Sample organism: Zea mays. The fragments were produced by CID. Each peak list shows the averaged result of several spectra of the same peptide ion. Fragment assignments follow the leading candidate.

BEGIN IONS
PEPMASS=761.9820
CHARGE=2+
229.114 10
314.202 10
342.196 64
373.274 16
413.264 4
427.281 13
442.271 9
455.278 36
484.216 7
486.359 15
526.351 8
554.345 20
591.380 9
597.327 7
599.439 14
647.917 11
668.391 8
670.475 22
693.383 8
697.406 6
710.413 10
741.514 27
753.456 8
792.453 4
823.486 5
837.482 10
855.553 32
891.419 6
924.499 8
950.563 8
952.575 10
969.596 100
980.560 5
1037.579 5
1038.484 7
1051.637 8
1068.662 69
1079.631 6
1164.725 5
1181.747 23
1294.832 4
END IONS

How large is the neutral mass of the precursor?
M = (m/z − 1.00728) × 2 = 1521.949 Da.

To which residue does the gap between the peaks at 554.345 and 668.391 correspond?
For a gap of 114.046, the match is asparagine (N), with residue mass 114.043.

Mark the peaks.
373.274 -> y3, 486.359 -> y4, 599.439 -> y5, 670.475 -> y6, 741.514 -> y7, 855.553 -> y8, 969.596 -> y9, 1068.662 -> y10, 1181.747 -> y11, 591.380 -> y11^2, 1294.832 -> y12, 647.917 -> y12^2, 229.114 -> b2, 342.196 -> b3, 455.278 -> b4, 554.345 -> b5, 668.391 -> b6, 924.499 -> b9, 1037.579 -> b10, 952.575 -> y9-NH3, 1051.637 -> y10-NH3, 1164.725 -> y11-NH3, 314.202 -> a3, 427.281 -> a4, 526.351 -> a5, 753.456 -> prec-NH3^2

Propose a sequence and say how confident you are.
LDILVNNAALLLLK [0.99]

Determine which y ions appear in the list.
y3, y4, y5, y6, y7, y8, y9, y10, y11 and y12.

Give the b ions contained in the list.
b2, b3, b4, b5, b6, b9 and b10.